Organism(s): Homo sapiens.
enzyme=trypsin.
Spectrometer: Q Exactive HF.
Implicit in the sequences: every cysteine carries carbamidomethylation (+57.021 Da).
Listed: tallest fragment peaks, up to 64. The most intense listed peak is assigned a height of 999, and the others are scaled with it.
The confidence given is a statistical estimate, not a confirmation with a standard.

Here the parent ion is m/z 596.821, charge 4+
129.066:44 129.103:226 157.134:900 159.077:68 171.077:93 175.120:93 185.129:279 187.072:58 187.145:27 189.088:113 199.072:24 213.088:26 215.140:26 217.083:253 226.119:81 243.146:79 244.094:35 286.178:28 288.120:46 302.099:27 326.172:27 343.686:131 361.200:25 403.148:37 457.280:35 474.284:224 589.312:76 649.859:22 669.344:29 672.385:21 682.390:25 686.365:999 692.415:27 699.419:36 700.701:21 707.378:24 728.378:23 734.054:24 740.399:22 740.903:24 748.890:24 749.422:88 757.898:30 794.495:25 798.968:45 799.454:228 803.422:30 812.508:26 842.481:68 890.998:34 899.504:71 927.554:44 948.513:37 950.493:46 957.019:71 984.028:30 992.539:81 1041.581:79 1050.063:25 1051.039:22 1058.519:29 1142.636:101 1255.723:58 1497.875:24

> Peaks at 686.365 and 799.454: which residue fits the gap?
Peak-to-peak difference 113.089; matches leucine or isoleucine (L/I), residue mass 113.084.

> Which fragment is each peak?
{"y1 +R": 175.120, "y2 +W": 361.200, "y3 +L": 474.284, "y4 +D": 589.312, "y5 +P": 686.365, "y5++": 343.686, "y6 +L": 799.454, "y8 +NK": 1041.581, "y9 +T": 1142.636, "y10 +L": 1255.723, "y11++ +K": 692.415, "y13++ +VN": 798.968, "y14++ +S": 842.481, "y15++ +N": 899.504, "y16++ +D": 957.019, "y17++ +A": 992.539, "y19+++ +TD": 734.054, "b2 +AL": 185.129, "b3 +T": 286.178, "y5-NH3": 669.344, "y15-NH3++": 890.998, "y16-NH3++": 948.513, "y17-NH3++": 984.028, "a2": 157.134, "DA-CO internal": 159.077, "DA internal": 187.072, "LT-CO internal": 187.145, "TD-CO internal": 189.088, "TD-H2O internal": 199.072, "PD internal": 213.088, "LT internal": 215.140, "TD internal": 217.083, "NK internal": 243.146, "TDA internal": 288.120, "DAD internal": 302.099, "LPD internal": 326.172, "TDAD internal": 403.148, "NKLT internal": 457.280}

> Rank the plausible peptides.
{"ALTDADNSVNKLTNKLPDLWR": "very strong"}